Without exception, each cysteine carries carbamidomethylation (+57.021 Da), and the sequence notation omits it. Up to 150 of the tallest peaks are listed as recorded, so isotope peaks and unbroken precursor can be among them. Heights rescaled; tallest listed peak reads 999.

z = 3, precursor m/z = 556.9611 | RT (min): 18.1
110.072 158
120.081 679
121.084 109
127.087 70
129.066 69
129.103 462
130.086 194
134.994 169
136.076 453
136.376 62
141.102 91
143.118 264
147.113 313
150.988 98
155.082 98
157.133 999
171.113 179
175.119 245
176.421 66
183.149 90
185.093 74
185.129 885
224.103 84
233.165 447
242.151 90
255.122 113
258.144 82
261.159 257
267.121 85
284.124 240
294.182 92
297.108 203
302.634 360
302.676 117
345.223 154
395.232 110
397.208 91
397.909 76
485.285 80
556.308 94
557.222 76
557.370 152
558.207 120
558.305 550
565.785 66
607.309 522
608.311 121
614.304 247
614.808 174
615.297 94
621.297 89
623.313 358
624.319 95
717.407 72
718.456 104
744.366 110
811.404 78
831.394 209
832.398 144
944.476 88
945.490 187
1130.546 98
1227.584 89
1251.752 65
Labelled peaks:
110.072 imm. H
120.081 imm. F
121.084 imm. F M+1
127.087 PG-28 internal
129.103 y1-18
130.086 y1-17
143.118 IG-28 internal
147.113 y1
155.082 PG internal
157.133 a2
171.113 IG internal
185.093 SP internal
185.129 b2
242.151 AIG internal
258.144 IGS internal
284.124 PGE internal
294.182 y2
395.232 y3
397.208 PGEL internal
565.785 y10(2+)
607.309 y5
608.311 y5 M+1
614.304 y11(2+)
614.808 y11(2+) M+1
621.297 PGELSH internal
744.366 y6
831.394 y7
832.398 y7 M+1
944.476 y8
1130.546 y10
1227.584 y11
Potential peptides:
1. IAIGSPGELSHPDTFK (confidence 99%)
Precursor error: +5.7 ppm; Cleavages seen: 10 of 15; Protein's organism: Brachypodium distachyon

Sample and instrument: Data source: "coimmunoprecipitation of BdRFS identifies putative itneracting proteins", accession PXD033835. The sample derives from Brachypodium distachyon. Sample details: material: leaf; health: healthy; extract: co-immunoprecipitation eluate, in-gel trypsin digest. Digestion was done with trypsin. The peptide ions were fragmented by HCD; the mass spectrometer was Q Exactive HF.